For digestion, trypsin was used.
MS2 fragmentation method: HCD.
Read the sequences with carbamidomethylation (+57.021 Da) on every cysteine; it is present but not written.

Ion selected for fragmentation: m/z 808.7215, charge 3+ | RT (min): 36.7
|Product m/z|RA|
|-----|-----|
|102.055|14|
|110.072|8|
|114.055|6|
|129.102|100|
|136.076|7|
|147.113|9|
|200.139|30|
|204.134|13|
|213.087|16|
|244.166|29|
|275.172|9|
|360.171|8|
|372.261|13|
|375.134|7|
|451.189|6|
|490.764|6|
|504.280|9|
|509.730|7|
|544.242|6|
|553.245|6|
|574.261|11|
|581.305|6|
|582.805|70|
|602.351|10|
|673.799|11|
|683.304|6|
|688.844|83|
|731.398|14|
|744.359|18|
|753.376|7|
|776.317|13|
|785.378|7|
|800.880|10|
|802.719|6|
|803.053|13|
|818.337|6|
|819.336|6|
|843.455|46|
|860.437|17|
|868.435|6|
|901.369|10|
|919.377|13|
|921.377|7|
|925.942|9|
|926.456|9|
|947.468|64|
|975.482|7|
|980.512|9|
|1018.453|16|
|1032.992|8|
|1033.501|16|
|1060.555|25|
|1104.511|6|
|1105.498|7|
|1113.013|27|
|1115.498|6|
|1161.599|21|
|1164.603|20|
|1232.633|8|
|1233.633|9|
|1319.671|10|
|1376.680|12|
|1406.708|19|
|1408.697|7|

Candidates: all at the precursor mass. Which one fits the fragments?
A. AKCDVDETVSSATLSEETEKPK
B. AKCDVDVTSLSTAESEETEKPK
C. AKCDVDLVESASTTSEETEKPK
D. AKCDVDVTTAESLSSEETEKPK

Chosen: A (AKCDVDETVSSATLSEETEKPK).

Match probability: 99%
Matched peaks: 147.11: y1, 244.17: y2, 372.26: y3, 602.35: y5, 731.40: y6, 860.44: y7, 947.47: y8, 1060.56: y9, 1161.60: y10, 581.31: y10²⁺, 1232.63: y11, 1319.67: y12, 1406.71: y13, 868.44: y16²⁺, 925.94: y17²⁺, 975.48: y18²⁺, 1032.99: y19²⁺, 1113.01: y20²⁺, 200.14: b2, 360.17: b3, 574.26: b5, 818.34: b7, 919.38: b8, 1018.45: b9, 509.73: b9²⁺, 553.25: b10²⁺, 129.10: y1-H2O, 901.37: b8-H2O, 451.19: b8-H2O²⁺, 544.24: b10-H2O²⁺, 673.80: b13-H2O²⁺, 802.72: precursor-H2O³⁺, 375.13: int(CDV), 102.06: imm(E), 803.05: precursor-H2O³⁺ isotope, 1033.50: y19²⁺ isotope, 1233.63: y11 isotope